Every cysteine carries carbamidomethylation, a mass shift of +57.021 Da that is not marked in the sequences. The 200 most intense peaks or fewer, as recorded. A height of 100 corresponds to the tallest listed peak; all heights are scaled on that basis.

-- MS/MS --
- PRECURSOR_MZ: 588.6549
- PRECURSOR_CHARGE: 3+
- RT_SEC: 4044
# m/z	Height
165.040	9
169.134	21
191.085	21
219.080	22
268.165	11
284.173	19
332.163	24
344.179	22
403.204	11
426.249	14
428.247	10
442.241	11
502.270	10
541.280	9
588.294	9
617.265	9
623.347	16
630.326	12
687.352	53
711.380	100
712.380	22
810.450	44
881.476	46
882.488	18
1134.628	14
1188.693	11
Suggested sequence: M[+15.9949]AIAVQGPVAVGIDAAHK (prob. 0.99)
Mods: oxidation on M1
Formula: C77H130N22O23S
Monoisotopic mass: 1762.9400 Da
Precursor mass error: +1.6 ppm
Explained intensity: 79%
Bonds covered: 12 of 17
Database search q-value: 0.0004
Protein: Counting factor associated protein D (BV898_07257, A0A1W0WTU4)
Protein's organism: Hypsibius exemplaris
Precursor neutral mass: 1762.943 Da
Order not shown by the fragments: M1-A2, P8-V9, G12-I13, H17-K18
Fragment ions: 191.085: a2, 219.080: b2, 268.165: b3-CH4SO, 284.173: y2, 332.163: b3, 403.204: b4, 426.249: y4, 502.270: b5, 541.280: y5, 630.326: b6, 687.352: b7, 711.380: y7, 712.380: y7 iso1, 810.450: y8, 881.476: y9, 882.488: y9 iso1, 1134.628: y12

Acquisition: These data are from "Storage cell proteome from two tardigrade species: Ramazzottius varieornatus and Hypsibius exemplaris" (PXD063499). The study's record names Ramazzottius varieornatus and Hypsibius exemplaris. Peptides were generated by digestion with trypsin. Acquisition details: instrument Orbitrap Exploris 480, fragmentation HCD.